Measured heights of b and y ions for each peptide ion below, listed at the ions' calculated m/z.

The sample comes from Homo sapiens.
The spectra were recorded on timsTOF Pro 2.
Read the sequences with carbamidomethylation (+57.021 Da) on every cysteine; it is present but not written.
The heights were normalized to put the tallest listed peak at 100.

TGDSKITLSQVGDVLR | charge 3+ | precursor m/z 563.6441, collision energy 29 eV
288.20 25 y2
352.18 41 b7 2+
361.14 23 b4
387.27 31 y3
408.73 5 b8 2+
452.24 29 b9 2+
502.30 27 y4
559.32 100 y5
565.81 21 b11 2+
602.31 35 b6
658.39 41 y6
703.36 12 b7
708.41 22 y13 2+
765.93 9 y14 2+
786.45 36 y7
794.44 36 y15 2+
816.45 11 b8
873.48 28 y8
903.48 16 b9
986.56 13 y9
1031.54 34 b10
1087.61 13 y10

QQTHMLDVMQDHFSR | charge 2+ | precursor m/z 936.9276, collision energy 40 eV
262.15 58 y2
546.28 57 y4
661.31 29 y5
854.38 100 b7
920.40 42 y7
1134.50 64 y9

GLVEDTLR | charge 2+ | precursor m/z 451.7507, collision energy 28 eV
270.18 7 b3
288.20 9 y2
389.25 21 y3
399.22 4 b4
504.28 46 y4
615.30 8 b6
633.32 100 y5
732.39 80 y6

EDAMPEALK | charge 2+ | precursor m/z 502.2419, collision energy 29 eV
245.08 14 b2
260.20 8 y2
316.11 15 b3
331.23 1 y3
447.15 7 b4
460.28 11 y4
557.33 100 y5
673.25 5 b6
688.37 20 y6
759.41 18 y7
874.43 6 y8

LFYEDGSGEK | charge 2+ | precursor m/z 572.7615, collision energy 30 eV
261.16 18 b2
333.18 14 y3
424.22 5 b3
477.23 27 y5
553.27 12 b4
592.26 41 y6
721.30 35 y7
869.37 7 b8
884.36 100 y8
1031.43 22 y9

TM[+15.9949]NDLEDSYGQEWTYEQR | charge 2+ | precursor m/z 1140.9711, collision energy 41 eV
432.22 100 y3
478.16 29 b4
591.24 96 b5
696.33 98 y5
835.31 77 b7
882.41 94 y6
1085.41 88 b9
1142.43 96 b10
1446.63 48 y11